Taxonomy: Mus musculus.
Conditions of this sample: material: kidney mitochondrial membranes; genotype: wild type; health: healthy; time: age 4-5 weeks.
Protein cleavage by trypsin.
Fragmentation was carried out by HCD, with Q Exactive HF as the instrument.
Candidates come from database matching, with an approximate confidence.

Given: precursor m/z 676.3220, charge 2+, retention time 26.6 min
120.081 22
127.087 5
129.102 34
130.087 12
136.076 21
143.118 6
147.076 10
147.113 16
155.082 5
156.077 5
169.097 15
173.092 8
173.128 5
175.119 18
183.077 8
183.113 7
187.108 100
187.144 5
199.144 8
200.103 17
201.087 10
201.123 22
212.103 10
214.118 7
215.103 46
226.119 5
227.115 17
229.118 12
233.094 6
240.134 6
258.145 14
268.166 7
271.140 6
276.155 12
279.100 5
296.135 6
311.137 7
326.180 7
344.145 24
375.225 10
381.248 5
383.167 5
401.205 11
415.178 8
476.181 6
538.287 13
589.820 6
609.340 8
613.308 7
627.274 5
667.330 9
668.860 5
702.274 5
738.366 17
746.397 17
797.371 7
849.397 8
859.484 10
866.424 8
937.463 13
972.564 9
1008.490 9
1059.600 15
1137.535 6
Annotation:
147.113: y1
276.155: y2
375.225: y3
538.287: y4
667.330: y5
738.366: y6
866.424: y7
937.463: y8
1008.490: y9
1137.535: y10
215.103: b2
344.145: b3
415.178: b4
129.102: y1-H2O
130.087: y1-NH3
258.145: y2-H2O
849.397: y7-NH3
187.108: a2
173.092: internal EA-CO
183.077: internal EA-H2O
200.103: internal AQ
201.087: internal EA
201.123: internal VE-CO
229.118: internal VE
271.140: internal AAQ
136.076: immonium Y
Sequence: DVEAAQAEYVEK
Reliability: 0.99
PTMs: none
Formula: C58H90N14O23
Bonds covered: 10 of 11
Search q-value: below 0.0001
Protein: Propionyl-CoA carboxylase beta chain, mitochondrial (Pccb, Q99MN9)
Observed mass: 1350.629 Da